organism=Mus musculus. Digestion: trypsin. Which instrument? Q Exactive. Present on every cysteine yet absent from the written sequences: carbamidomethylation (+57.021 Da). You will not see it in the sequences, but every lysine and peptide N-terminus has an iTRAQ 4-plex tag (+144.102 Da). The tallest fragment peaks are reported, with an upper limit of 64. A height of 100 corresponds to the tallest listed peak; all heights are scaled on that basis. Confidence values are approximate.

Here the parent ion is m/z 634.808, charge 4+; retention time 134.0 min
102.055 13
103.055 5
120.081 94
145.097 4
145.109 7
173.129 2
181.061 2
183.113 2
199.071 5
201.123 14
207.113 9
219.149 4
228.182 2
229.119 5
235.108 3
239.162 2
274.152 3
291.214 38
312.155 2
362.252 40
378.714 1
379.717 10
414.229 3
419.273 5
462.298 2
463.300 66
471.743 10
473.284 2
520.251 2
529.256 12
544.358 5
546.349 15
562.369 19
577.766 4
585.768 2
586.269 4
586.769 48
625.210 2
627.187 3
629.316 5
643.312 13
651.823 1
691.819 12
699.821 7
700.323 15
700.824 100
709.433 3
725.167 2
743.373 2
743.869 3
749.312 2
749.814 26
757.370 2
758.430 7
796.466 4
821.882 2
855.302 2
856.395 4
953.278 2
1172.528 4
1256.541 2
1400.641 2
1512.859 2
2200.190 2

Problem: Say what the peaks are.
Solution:
mz,ion
291.214,y(1) +K
362.252,y(2) +A
463.300,y(3) +T
562.369,y(4) +V
709.433,y(5) +F
796.466,y(6) +S
274.152,b(1) +E
546.349,b(2) +K
758.430,b(4) +PD
379.717,b(4)^2+
749.814,b(10)^2+
544.358,y(4)-H2O
414.229,b(5)-H3PO4^2+
471.743,b(6)-H3PO4^2+
529.256,b(7)-H3PO4^2+
1172.528,b(8)-H3PO4
586.769,b(8)-H3PO4^2+
643.312,b(9)-H3PO4^2+
1400.641,b(10)-H3PO4
700.824,b(10)-H3PO4^2+
757.370,b(11)-H3PO4^2+
821.882,b(12)-H3PO4^2+
173.129,int. VT-CO
183.113,int. VT-H2O
201.123,int. VT
207.113,int. SF-CO
229.119,int. DL
235.108,int. SF
725.167,int. PDS[Phospho]DDD
102.055,immonium E
120.081,immonium F
145.109,cleaved tag

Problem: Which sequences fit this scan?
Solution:
* EKPDS[Phospho]DDDLDIESFVTAK (confidence 0.99)

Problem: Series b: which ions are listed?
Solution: b1, b2, b4 and b10.